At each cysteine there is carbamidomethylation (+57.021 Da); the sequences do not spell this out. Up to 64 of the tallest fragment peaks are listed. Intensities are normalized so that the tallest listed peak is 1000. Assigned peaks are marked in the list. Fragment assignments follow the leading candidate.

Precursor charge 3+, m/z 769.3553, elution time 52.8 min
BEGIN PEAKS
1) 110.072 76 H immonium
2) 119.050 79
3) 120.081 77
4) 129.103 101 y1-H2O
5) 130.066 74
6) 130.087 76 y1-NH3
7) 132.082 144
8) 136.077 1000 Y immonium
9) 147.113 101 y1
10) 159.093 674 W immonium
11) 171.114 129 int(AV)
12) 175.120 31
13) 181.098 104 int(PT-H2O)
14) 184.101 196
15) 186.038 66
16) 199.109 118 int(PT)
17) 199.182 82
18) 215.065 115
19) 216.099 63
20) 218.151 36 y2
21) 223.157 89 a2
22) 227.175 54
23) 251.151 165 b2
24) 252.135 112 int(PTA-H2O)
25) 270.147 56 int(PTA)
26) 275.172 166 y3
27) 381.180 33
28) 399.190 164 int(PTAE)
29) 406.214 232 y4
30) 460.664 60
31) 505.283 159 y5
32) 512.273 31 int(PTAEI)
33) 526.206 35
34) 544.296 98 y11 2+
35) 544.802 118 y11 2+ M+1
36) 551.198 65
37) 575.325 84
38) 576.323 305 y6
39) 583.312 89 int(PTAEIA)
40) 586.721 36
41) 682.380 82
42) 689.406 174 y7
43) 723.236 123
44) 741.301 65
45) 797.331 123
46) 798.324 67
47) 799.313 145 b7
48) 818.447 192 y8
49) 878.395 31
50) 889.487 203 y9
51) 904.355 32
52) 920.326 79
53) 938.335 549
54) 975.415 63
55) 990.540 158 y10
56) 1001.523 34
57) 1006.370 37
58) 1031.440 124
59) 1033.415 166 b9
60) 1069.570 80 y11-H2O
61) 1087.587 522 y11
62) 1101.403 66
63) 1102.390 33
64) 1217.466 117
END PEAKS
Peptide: HLCGDTN[Deamidated]YAWPTAEIAVMGAK (highly likely, 90%)
Mods: deamidation on N7
Chemical formula: C101H152N26O32S2
Explained intensity: 67%
From protein: Propionyl-CoA carboxylase beta chain, mitochondrial (PCCB, P05166)
Observed mass: 2305.044 Da

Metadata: The sample was obtained from Homo sapiens. The protease here was trypsin. Fragmentation type: HCD.